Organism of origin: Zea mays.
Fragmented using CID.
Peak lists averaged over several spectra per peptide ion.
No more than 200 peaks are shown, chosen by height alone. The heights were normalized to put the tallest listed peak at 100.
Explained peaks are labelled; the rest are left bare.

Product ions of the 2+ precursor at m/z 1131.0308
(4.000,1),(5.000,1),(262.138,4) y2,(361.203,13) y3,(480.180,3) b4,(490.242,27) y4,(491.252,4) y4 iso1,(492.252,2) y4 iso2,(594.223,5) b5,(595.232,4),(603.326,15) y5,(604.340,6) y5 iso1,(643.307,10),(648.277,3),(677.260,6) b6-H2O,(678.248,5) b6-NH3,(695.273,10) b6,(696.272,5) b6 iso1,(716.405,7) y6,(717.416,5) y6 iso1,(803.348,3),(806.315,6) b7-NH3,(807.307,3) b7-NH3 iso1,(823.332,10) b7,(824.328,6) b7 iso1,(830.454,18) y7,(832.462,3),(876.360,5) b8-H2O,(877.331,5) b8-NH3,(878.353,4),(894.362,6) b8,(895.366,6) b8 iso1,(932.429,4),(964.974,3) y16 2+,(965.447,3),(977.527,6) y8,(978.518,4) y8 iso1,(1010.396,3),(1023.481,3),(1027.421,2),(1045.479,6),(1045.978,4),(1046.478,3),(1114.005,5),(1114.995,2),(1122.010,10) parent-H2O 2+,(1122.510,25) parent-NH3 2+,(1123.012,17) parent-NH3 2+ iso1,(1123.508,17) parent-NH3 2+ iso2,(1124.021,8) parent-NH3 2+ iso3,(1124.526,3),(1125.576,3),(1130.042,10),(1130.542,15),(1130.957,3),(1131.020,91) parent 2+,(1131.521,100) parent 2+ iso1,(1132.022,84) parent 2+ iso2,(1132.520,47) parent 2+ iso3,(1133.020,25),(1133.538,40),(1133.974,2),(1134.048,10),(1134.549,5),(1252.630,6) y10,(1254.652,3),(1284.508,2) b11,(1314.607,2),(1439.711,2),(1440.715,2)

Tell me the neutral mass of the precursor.
First m/z − 1.00728, then × 2: 2260.047 Da.

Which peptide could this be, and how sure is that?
{"ATC(+57.02)FNTQADQFFNLIEVDK": "99%"}

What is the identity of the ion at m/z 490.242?
The signal at m/z 490.242 corresponds to y4, namely the last 4 residues (EVDK), charge 1+.

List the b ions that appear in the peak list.
b4, b5, b6, b7, b8 and b11.

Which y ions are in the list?
y2, y3, y4, y5, y6, y7, y8, y10 and y16.